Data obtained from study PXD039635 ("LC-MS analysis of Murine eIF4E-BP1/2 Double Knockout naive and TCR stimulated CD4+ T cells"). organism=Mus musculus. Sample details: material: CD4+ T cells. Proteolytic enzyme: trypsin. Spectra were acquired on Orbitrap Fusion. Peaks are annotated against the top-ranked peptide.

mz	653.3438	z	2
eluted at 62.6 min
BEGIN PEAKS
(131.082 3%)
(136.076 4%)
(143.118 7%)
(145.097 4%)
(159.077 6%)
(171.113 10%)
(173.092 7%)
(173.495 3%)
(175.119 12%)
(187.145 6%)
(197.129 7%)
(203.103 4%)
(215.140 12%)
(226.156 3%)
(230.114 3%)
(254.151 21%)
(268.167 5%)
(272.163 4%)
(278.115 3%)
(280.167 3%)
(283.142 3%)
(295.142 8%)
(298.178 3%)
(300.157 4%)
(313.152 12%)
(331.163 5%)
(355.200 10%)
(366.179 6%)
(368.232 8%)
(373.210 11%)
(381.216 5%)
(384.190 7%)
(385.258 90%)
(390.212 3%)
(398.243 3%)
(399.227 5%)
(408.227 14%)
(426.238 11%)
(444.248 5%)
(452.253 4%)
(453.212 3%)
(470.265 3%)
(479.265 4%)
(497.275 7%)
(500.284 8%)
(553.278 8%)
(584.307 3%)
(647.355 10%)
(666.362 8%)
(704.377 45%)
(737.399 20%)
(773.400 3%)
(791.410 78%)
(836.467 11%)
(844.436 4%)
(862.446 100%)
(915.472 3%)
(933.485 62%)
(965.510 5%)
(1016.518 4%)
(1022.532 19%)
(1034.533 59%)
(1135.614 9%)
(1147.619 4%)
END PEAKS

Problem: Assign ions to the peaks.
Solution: 175.119 = y1, 385.258 = y3, 500.284 = y4, 647.355 = y5, 704.377 = y6, 791.410 = y7, 862.446 = y8, 933.485 = y9, 1034.533 = y10, 1147.619 = y11, 159.077 = b2, 272.163 = b3, 373.210 = b4, 444.248 = b5, 368.232 = y3-NH3, 773.400 = y7-H2O, 844.436 = y8-H2O, 915.472 = y9-H2O, 1016.518 = y10-H2O, 254.151 = b3-H2O, 355.200 = b4-H2O, 426.238 = b5-H2O, 497.275 = b6-H2O, 584.307 = b7-H2O, 131.082 = a2, 145.097 = internal TA-CO, 173.092 = internal TA, 187.145 = internal TI-CO, 197.129 = internal TI-H2O, 215.140 = internal TI, 230.114 = internal AAS, 331.163 = internal TAAS

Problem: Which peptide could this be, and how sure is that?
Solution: GTITAASGFDPLR 99%